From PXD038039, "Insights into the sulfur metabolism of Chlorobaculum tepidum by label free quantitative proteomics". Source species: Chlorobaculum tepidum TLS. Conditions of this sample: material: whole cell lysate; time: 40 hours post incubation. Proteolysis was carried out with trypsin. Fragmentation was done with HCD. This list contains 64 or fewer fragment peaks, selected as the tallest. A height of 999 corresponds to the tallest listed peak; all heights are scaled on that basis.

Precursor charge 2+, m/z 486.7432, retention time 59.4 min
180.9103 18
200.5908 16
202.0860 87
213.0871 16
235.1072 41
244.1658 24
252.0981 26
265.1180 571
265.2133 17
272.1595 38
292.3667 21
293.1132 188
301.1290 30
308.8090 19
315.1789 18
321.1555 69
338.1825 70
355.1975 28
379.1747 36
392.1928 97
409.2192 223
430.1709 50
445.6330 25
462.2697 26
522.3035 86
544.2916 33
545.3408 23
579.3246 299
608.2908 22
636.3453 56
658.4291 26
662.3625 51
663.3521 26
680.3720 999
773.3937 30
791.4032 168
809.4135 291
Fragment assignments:
- y2 +YR, 338.18
- y3 +A, 409.22
- y4 +I, 522.30
- y5 +G, 579.32
- y6 +T, 680.37
- y7 +E, 809.41
- b2 +YE, 293.11
- y2-NH3, 321.16
- y3-NH3, 392.19
- y6-H2O, 662.36
- y6-NH3, 663.35
- y7-H2O, 791.40
- a2, 265.12
- internal-AY, 235.11
- internal-TGI, 272.16
First choice: YETGIAYR
Match confidence: 0.99
Modified residues: none
Elemental formula: C44H65N11O14
Mass error: +0.6 ppm
Intensity explained: 83%
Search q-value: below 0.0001
Organism: Chlorobaculum tepidum
Neutral mass: 971.472 Da